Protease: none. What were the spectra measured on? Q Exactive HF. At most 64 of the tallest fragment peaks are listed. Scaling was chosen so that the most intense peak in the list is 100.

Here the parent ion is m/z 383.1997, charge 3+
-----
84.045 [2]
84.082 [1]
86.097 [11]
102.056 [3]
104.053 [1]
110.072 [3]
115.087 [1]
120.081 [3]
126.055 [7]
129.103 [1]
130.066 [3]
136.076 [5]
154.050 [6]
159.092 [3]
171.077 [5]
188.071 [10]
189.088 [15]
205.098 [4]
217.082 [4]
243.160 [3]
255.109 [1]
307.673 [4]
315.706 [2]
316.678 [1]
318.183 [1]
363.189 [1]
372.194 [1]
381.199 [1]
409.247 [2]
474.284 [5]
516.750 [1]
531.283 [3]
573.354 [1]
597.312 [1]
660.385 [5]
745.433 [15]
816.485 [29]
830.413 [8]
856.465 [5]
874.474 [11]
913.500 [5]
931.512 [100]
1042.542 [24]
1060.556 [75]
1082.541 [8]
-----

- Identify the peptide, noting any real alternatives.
  SEDRSVRIW
Posterior probability: 0.99

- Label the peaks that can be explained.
  y1 (205.098), y2 (318.183), y3 (474.284), y4 (573.354), y5 (660.385), y6 (816.485), y7 (931.512), y8 (1060.556), b2 (217.082), b7 (830.413), y7-18 (913.500), y8-18 (1042.542), a2 (189.088), imm. E-18 (84.045), imm. L/I (86.097), imm. E (102.056), imm. W (159.092)

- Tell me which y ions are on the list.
  y1, y2, y3, y4, y5, y6, y7 and y8.